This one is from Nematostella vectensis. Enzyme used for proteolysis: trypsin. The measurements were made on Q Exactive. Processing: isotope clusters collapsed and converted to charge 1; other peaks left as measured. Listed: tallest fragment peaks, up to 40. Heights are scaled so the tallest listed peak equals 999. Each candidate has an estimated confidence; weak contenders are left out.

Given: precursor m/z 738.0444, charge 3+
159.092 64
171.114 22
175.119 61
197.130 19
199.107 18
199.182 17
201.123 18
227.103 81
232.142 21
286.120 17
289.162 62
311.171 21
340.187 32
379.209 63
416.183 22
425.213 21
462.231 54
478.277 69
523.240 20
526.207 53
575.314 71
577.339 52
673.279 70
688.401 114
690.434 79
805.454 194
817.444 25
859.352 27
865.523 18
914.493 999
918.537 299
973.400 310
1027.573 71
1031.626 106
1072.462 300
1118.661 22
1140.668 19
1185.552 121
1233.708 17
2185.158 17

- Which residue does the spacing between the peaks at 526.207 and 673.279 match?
  Between the peaks lies a gap of 147.072, matching phenylalanine (F), for which the residue mass is 147.068.

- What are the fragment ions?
  175.119 is y(1) +R; 462.231 is y(4) +ASE; 575.314 is y(5) +I; 688.401 is y(6) +L; 817.444 is y(7) +E; 914.493 is y(8) +P; 1027.573 is y(9) +I; 1140.668 is y(10) +L; 526.207 is b(5); 673.279 is b(6) +F; 859.352 is b(7) +W; 973.400 is b(8) +N; 1072.462 is b(9) +V; 1185.552 is b(10) +L; 199.107 is internal-PE-28; 227.103 is internal-PE; 340.187 is internal-IPE; 159.092 is imm. W

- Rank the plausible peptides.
  1) ADHMAFWNVLIPELIASER | very high, 99%